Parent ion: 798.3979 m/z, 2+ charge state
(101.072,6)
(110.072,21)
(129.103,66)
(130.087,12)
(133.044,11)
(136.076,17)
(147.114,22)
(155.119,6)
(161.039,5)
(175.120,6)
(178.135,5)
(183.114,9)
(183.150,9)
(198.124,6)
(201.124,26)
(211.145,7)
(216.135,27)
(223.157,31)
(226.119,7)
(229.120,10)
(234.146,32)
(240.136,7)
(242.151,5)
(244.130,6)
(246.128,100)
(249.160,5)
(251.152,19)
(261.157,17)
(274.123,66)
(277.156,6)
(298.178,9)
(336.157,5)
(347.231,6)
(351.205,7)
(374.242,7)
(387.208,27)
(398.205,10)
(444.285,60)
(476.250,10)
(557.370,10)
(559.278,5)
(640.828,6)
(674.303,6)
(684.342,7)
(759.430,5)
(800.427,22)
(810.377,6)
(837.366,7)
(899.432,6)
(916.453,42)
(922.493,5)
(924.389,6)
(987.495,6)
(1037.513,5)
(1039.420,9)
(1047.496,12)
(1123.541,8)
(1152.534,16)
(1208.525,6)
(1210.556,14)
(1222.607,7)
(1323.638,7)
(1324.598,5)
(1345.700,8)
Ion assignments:
ion	m/z
y1	147.114
y2	234.146
y3	347.231
y4	444.285
y5	557.370
y7	759.430
y8	922.493
y9	1037.513
y10	1152.534
y11²⁺	640.828
y12²⁺	684.342
b2	229.120
b5	559.278
b6	674.303
b7	837.366
b8	924.389
b9	1039.420
y1-H2O	129.103
y1-NH3	130.087
y2-H2O	216.135
a2	201.124
internal-PLS	298.178
immonium Y	136.076
Ranking: {"DLSKDDYSDIPLSK": "99%"}
Modified residues: none; Calculated monoisotopic mass: 1594.7726 Da; Matched intensity: 40%; Bonds covered: 12 of 13; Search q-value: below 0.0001; Protein: Small ribosomal subunit protein mS35 (CAALFM_C103280WA, Q5AI30); Location: 244-257; Species: Candida albicans
Probably mixed in: C(+57.02)IIYMPNTQSQNK (2+, m/z 798.88): y2 261.157, b2 274.123, b3 387.208, y4 476.250, y8 916.453, y9 1047.496, y10 1210.556, y11 1323.638

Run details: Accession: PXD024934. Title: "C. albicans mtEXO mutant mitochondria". The analysed material came from Candida albicans. Recorded for this sample: material: isolated mitochondria; extract: FASP trypsin digest. The peptides result from digestion with trypsin. MS instrument: LTQ Orbitrap Elite | fragmentation: HCD.